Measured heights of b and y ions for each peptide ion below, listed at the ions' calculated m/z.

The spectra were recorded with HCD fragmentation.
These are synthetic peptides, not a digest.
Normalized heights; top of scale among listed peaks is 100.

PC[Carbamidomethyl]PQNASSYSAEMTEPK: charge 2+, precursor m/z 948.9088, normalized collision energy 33
244.166	69	y2
258.091	100	b2
474.256	10	y4
483.202	9	b4
605.296	14	y5
668.282	14	b6
820.367	67	y15^2
892.408	28	y8
1142.503	10	y10
1229.535	37	y11
1300.573	12	y12
1414.615	31	y13
1639.727	11	y15

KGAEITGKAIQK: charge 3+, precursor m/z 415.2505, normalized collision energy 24
147.113	15	y1
186.124	4	b2
230.150	1	y4^2
257.161	2	b3
275.171	3	y2
294.197	2	y5^2
300.671	2	b6^2
322.708	5	y6^2
373.232	10	y7^2
386.203	10	b4
388.255	5	y3
428.748	5	b9^2
429.774	11	y8^2
459.293	15	y4
485.290	8	b10^2
494.295	5	y9^2
499.287	17	b5
529.814	8	y10^2
549.319	12	b11^2
558.325	100	y11^2
587.388	3	y5
600.335	6	b6
644.409	18	y6
657.357	5	b7
745.457	13	y7
785.452	2	b8
858.541	2	y8

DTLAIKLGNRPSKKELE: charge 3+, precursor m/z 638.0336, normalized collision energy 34
148.060	36	y1
217.082	67	b2
261.145	27	y2
330.166	55	b3
390.187	2	y3
401.203	61	b4
514.287	4	b5
518.282	14	y4
541.819	4	b10^2
579.317	29	y10^2
635.859	58	y11^2
642.382	2	b6
697.909	4	b13^2
699.907	100	y12^2
755.466	4	b7
756.449	71	y13^2
761.957	7	b14^2
791.967	81	y14^2
812.488	3	b8
826.478	9	b15^2
830.462	9	y7
848.509	25	y15^2
883.020	2	b16^2
1157.627	15	y10
1270.711	14	y11
1398.806	2	y12

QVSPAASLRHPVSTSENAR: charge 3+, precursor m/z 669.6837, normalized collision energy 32
175.119	6	y1
228.134	17	b2
315.166	7	b3
360.199	2	y3
480.741	9	y9^2
576.274	1	y5
627.321	4	y11^2
677.321	2	y6
683.863	4	y12^2
727.379	12	y13^2
762.898	16	y14^2
764.353	21	y7
798.416	11	y15^2
846.942	68	y16^2
863.422	2	y8
881.448	4	b17^2
890.458	100	y17^2
939.993	7	y18^2
960.474	6	y9
1047.569	1	b10
1097.533	2	y10